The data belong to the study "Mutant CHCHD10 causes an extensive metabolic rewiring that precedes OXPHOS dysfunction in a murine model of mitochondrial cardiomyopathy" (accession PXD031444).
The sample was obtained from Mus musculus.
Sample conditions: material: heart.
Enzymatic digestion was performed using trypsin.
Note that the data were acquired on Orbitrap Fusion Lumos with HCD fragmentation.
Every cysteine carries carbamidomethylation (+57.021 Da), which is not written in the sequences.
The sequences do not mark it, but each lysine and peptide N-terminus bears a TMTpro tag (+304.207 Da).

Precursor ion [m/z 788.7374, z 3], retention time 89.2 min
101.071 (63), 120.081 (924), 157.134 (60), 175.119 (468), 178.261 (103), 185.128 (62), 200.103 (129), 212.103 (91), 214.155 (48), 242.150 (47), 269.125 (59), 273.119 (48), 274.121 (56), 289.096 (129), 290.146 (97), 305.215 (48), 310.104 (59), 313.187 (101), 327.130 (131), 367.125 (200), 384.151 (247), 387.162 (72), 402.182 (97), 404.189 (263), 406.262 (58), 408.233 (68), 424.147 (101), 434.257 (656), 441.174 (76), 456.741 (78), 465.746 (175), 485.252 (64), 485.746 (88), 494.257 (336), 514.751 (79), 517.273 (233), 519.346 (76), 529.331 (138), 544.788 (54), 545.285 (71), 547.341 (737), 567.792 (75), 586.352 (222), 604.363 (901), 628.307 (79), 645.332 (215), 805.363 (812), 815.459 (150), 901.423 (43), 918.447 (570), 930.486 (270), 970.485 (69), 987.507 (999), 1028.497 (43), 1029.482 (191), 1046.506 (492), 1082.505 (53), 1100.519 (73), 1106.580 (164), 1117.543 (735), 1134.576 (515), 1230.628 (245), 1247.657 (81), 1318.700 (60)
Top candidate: EIGPNDGFLAQLCQLNDR (99%)
Formula: C95[13C]7H163N27[15N]2O33S
Calculated monoisotopic mass: 2363.1864 Da
Share of listed intensity explained: 88%
Bond coverage: 16 of 17
Protein: Dual specificity protein phosphatase 3 (Dusp3, Q9D7X3)
Protein's organism: Mus musculus
Measured neutral mass: 2363.190 Da
Order not shown by the fragments: P4-N5
Peaks accounted for: y1 at 175.12; y2 at 290.15; y3 at 404.19; y4 at 517.27; y5 at 645.33; y6 at 805.36; y7 at 918.45; y8 at 1046.51; y9 at 1117.54; y10 at 1230.63; b1 at 434.26; b2 at 547.34; b3 at 604.36; b5 at 815.46; b6 at 930.49; b7 at 987.51; b8 at 1134.58; b9 at 1247.66; b10 at 1318.70; y2-NH3 at 273.12; y3-NH3 at 387.16; y5-NH3 at 628.31; y7-NH3 at 901.42; y8-H2O at 1028.50; y8-NH3 at 1029.48; y8-H2O 2+ at 514.75; y9-NH3 at 1100.52; b2-H2O at 529.33; b3-H2O at 586.35; b7-NH3 at 970.49; a1 at 406.26; a2 at 519.35; a8 at 1106.58; int LA-CO at 157.13; int LA at 185.13; int AQ at 200.10; int PN at 212.10; int QL-CO at 214.16; int QL at 242.15; int GPN at 269.13; int LC at 274.12; int CQ at 289.10; int LAQ at 313.19; int PND at 327.13; int GPND at 384.15; int QLC at 402.18; Imm-Q at 101.07; Imm-F at 120.08; cleaved tag at 305.22